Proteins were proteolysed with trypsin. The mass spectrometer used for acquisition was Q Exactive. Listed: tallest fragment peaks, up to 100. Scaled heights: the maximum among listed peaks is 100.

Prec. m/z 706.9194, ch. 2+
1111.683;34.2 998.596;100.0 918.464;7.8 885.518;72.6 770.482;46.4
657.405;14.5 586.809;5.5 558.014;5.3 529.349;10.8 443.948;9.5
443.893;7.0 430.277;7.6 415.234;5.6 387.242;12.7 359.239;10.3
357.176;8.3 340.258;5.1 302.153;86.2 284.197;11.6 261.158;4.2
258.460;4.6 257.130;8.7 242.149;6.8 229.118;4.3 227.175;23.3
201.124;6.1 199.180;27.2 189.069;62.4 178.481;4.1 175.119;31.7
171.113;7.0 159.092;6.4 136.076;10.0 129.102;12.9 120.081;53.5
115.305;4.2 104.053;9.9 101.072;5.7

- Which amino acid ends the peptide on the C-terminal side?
  Arginine, symbol R.

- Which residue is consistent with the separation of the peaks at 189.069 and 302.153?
  Gap of 113.084 observed, consistent with residue mass 113.084 for leucine or isoleucine (L/I).

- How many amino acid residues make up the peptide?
  A total of 13 residues.

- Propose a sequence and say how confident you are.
  MGLLLDLQVAALR (99%)

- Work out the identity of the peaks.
  101.072,immonium Q
104.053,immonium M
171.113,int GL
175.119,y1
189.069,b2
199.180,int LL-CO
201.124,int LD-CO
227.175,int LL
229.118,int LD
242.149,int LQ
284.197,int GLL
302.153,b3
340.258,int LLL
357.176,int DLQ
359.239,y3
387.242,a4
415.234,b4
430.277,y4
529.349,y5
657.405,y6
770.482,y7
885.518,y8
998.596,y9
1111.683,y10

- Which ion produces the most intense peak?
  m/z 998.596 is due to y9, that is, the last 9 residues (LDLQVAALR), charge 1+.

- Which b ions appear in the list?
  b2, b3 and b4.